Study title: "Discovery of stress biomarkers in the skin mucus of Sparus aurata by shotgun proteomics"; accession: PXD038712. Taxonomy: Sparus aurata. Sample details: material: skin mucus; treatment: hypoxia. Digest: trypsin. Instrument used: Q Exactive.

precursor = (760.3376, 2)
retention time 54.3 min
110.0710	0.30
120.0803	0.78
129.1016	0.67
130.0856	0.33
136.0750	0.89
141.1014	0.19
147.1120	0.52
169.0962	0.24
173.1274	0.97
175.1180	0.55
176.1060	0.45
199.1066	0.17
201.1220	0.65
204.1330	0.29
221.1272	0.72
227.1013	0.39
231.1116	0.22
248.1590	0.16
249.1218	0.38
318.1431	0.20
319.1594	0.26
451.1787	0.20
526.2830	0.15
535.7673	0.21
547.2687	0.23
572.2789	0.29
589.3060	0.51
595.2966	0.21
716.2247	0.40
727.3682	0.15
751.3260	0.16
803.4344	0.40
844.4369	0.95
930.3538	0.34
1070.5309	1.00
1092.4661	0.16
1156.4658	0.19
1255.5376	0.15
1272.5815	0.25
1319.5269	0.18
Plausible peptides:
1. TVYGGGC[Carbamidomethyl]SEM[Oxidation]LMAK, long shot
2. TVYGGGC[Carbamidomethyl]SEMLM[Oxidation]AK, long shot
Interpreted peaks (top candidate):
- 129.10: y(1)-H2O
- 130.09: y(1)-NH3
- 136.08: Y immonium
- 147.11: y(1)
- 173.13: a(2)
- 201.12: b(2)
- 751.33: parent-H2O++
- 1156.47: y(11)
- 1255.54: y(12)-CH4SO
- 1319.53: y(12)